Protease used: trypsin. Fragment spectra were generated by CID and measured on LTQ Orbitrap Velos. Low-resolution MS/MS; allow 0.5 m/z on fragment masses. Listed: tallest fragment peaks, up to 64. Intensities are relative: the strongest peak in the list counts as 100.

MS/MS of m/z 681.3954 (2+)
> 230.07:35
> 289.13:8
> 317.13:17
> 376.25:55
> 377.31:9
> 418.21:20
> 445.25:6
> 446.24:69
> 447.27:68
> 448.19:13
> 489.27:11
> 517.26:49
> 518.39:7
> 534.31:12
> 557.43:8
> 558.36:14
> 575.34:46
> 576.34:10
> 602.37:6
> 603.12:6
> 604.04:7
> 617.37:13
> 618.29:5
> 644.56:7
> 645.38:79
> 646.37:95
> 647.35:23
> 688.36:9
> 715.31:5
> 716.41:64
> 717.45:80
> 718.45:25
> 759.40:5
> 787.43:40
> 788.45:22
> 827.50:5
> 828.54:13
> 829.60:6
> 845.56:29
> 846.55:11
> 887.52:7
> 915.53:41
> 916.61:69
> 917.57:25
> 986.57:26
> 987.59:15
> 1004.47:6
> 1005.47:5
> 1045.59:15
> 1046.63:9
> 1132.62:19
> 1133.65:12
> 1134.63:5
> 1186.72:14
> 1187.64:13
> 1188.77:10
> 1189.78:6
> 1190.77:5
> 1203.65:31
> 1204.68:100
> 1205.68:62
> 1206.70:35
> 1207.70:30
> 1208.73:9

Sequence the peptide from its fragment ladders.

The precursor sits at m/z 681.3954 with charge 2+, so the neutral mass is 1360.776 Da.

y series, C-terminal end first, starting from the mass of water plus a proton (19.018):
y1 376.25: +357.23 = K(+229.16)
y3 575.34: +199.09 = a mass that would fit A + Q
y4 646.37: +71.03 = A
y5 717.45: +71.08 = A
y6 845.56: +128.11 = Q
y7 916.61: +71.05 = A
y8 1045.59: +128.98 = E
MH+ - last y ion: 316.19 = S with the terminal +229.16

b series, read from the N-terminus, beginning at a proton (1.007):
b1 317.13: +316.12 = S with the terminal +229.16
b2 446.24: +129.11 = E
b3 517.26: +71.02 = A
b4 645.38: +128.12 = Q
b5 716.41: +71.03 = A
b6 787.43: +71.02 = A
b7 915.53: +128.10 = Q
b8 986.57: +71.04 = A
Last b ion to whole peptide (MH+, less water): 357.20 = K(+229.16)

The match is the peptide (tmt)-SEAQAAQAK(tmt). Its calculated mass is 1360.772 Da.

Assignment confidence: 99%
What each peak is:
  376.25 y(1)
  575.34 y(3)
  646.37 y(4)
  717.45 y(5)
  845.56 y(6)
  916.61 y(7)
  1045.59 y(8)
  317.13 b(1)
  446.24 b(2)
  517.26 b(3)
  645.38 b(4)
  716.41 b(5)
  787.43 b(6)
  915.53 b(7)
  986.57 b(8)
  557.43 y(3)-H2O
  558.36 y(3)-NH3
  827.50 y(6)-H2O
  828.54 y(6)-NH3
  289.13 a(1)
  418.21 a(2)
  489.27 a(3)
  617.37 a(4)
  688.36 a(5)
  759.40 a(6)
  887.52 a(7)
  377.31 y(1) iso1
  518.39 b(3) iso1
  576.34 y(3) iso1
  647.35 y(4) iso1
  718.45 y(5) iso1
  788.45 b(6) iso1
  829.60 y(6)-NH3 iso1
  846.55 y(6) iso1
  917.57 y(7) iso1
  987.59 b(8) iso1
  1046.63 y(8) iso1